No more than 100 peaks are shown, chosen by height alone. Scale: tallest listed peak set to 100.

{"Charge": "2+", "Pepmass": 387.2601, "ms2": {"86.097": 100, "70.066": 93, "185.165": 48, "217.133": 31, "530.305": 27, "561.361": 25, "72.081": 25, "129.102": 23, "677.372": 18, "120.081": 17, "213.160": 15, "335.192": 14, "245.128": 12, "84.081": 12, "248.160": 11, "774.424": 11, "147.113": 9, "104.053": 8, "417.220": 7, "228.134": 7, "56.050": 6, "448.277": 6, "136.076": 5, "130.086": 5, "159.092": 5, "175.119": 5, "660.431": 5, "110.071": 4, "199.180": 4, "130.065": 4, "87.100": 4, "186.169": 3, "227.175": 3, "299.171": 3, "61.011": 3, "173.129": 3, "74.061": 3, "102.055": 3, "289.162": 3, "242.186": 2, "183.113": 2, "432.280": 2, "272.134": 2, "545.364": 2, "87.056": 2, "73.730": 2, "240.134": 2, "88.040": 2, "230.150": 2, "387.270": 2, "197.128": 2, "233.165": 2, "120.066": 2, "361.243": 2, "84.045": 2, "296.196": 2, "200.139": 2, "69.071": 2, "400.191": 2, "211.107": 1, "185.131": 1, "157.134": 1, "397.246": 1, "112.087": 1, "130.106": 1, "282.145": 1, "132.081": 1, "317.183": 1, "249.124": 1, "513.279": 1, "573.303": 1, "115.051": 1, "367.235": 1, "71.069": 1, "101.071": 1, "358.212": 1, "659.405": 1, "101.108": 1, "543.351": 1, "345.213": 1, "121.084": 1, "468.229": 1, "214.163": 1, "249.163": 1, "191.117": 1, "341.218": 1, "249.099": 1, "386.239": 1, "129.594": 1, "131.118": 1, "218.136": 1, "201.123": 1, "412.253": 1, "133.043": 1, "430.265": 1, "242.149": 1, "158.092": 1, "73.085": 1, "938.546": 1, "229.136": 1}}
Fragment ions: 72.08 is V immonium, 73.09 is V immonium M+1, 74.06 is T immonium, 84.08 is K-17 immonium, 86.10 is L/I immonium, 87.10 is L/I immonium M+1, 101.11 is K immonium, 129.10 is y1-18, 130.09 is y1-17, 147.11 is y1, 173.13 is internal LS-28, 183.11 is internal LS-18, 185.17 is a2, 186.17 is a2 M+1, 199.18 is internal LL-28, 201.12 is internal LS, 213.16 is b2, 214.16 is b2 M+1, 227.18 is internal LL, 230.15 is y2-18, 248.16 is y2, 249.16 is y2 M+1, 317.18 is y3-18, 335.19 is y3, 430.27 is y4-18, 448.28 is y4, 543.35 is y5-18, 561.36 is y5, 660.43 is y6
Top candidate: LVLLSTK
Reliability: very strong, 98%
Mods: none
Calculated mass: 772.5058 Da
Error: -0.2 ppm
Explained intensity: 49%
Neutral mass: 772.506 Da
Stretches of unproven order: none

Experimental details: The sample was prepared from Nematostella vectensis. Protein digestion was performed with trypsin. Which instrument? Q Exactive. Where isotope peaks gave a fragment's charge, it was converted to its singly charged m/z.